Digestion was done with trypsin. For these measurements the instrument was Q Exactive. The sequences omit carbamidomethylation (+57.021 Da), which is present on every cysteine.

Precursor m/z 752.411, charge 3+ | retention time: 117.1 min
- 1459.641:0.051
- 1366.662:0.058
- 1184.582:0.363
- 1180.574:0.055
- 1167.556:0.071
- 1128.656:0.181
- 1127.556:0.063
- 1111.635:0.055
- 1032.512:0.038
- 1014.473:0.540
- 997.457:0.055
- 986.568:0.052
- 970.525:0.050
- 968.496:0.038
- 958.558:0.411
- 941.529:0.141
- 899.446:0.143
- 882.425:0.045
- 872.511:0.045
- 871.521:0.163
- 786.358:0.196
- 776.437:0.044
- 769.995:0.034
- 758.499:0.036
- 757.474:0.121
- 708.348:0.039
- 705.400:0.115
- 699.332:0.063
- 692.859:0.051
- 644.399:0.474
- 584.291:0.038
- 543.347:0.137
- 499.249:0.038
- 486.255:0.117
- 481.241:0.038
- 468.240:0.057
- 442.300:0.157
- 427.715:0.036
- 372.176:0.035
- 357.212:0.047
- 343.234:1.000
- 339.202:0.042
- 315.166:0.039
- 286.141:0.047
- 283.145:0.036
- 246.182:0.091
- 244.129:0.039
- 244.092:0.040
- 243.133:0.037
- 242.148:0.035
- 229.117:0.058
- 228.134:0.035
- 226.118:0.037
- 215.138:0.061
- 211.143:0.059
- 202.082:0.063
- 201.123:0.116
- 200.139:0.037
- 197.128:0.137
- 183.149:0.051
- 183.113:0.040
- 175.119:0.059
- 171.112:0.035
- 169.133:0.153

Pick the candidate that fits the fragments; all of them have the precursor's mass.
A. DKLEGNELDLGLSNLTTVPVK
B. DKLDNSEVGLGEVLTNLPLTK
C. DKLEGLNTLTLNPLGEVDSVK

DKLEGNELDLGLSNLTTVPVK, labeled A. Matching the b and y ions to the spectrum gives 18 for A, 2 for B and 4 for C.

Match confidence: firm
Peaks accounted for:
ion	m/z
y3	343.234
b9	1014.473
y6	644.399
y9	958.558
b11	1184.582
b7	786.358
y11	1128.656
y8	871.521
y4	442.300
internal VP-28	169.133
b8	899.446
y9-17	941.529
y5	543.347
internal VP	197.128
y7	757.474
b4	486.255
internal LS	201.123
y2	246.182
b11-17	1167.556
internal SN	202.082
b10	1127.556
internal LT	215.138
b13-18	1366.662
internal LD	229.117
b4-18	468.240
b9-17	997.457
y11-17	1111.635
b13^2	692.859
internal DLG	286.141
b3	357.212
b8-17	882.425
b3-18	339.202
internal NE	244.092
internal LS-18	183.113
internal LSN	315.166
b2	244.129
b11-17^2	584.291
internal NL-28	200.139
b2-18	226.118
internal LE	243.133
internal LG	171.112
internal NL	228.134